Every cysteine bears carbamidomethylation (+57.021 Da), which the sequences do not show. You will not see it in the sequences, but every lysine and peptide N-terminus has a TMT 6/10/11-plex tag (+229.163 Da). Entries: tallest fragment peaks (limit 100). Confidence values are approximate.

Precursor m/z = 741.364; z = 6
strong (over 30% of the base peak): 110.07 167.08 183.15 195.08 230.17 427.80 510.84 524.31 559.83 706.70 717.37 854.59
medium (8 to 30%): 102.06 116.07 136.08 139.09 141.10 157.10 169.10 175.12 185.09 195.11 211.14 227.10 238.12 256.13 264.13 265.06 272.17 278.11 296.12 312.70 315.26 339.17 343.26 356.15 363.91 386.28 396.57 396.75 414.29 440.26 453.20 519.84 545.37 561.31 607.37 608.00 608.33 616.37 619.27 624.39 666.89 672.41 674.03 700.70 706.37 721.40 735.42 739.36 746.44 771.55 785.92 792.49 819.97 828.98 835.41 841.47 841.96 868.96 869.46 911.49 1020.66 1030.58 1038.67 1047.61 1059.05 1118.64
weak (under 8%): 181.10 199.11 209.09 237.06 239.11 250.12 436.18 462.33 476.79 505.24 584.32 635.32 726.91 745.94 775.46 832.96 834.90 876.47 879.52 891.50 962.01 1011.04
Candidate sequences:
1. IAKT(+79.97)PSPPEEPS(+79.97)PLPS(+79.97)PTAS(+79.97)PNHTLAPASPAPVRPR, 0.40
2. IAKT(+79.97)PS(+79.97)PPEEPSPLPS(+79.97)PTAS(+79.97)PNHTLAPASPAPVRPR, 0.10
3. IAKT(+79.97)PSPPEEPS(+79.97)PLPS(+79.97)PT(+79.97)ASPNHTLAPASPAPVRPR, 0.05
4. IAKT(+79.97)PS(+79.97)PPEEPS(+79.97)PLPSPTAS(+79.97)PNHTLAPASPAPVRPR, 0.05
Fragment ions for the first candidate: {"175.12": "y_1", "272.17": "y_2", "624.39": "y_5", "312.70": "y_5++", "792.49": "y_7", "396.75": "y_7++", "879.52": "y_8", "440.26": "y_8++", "1047.61": "y_10", "524.31": "y_10++", "1118.64": "y_11", "559.83": "y_11++", "616.37": "y_12++", "666.89": "y_13++", "735.42": "y_14++", "706.37": "y_20+++", "343.26": "b_1", "414.29": "b_2", "771.55": "b_3", "386.28": "b_3++", "476.79": "b_4++", "607.37": "y_5-NH3", "775.46": "y_7-NH3", "1030.58": "y_10-NH3", "726.91": "y_14-NH3++", "854.59": "b_4-H3PO4", "427.80": "b_4-H3PO4++", "1038.67": "b_6-H3PO4", "519.84": "b_6-H3PO4++", "721.40": "b_9-H2O++", "745.94": "b_10-H3PO4++", "785.92": "b_10-H2O++", "315.26": "a_1", "141.10": "AP-CO internal", "157.10": "PS-CO internal", "167.08": "PS-H2O internal", "169.10": "AP internal", "181.10": "PT-H2O internal", "183.15": "PL-CO internal", "185.09": "PS internal", "195.11": "PP internal", "199.11": "PT internal", "209.09": "PE-H2O internal", "211.14": "PL internal", "227.10": "PE internal", "237.06": "PS(+79.97)-CO internal", "238.12": "PAS-H2O internal", "239.11": "HT internal", "256.13": "PAS internal", "265.06": "PS(+79.97) internal", "356.15": "PEE internal", "453.20": "PPEE internal", "102.06": "immonium E", "110.07": "immonium H", "230.17": "intact tag", "706.70": "y_20+++ M+1", "746.44": "b_10-H3PO4++ M+1"}

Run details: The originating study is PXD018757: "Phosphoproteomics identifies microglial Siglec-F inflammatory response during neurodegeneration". The sample is from Mus musculus. Recorded for this sample: method: TMT labelled, phosphopeptide enrichment, LC-MS/MS. The protease here was trypsin. Peptides were fragmented with HCD.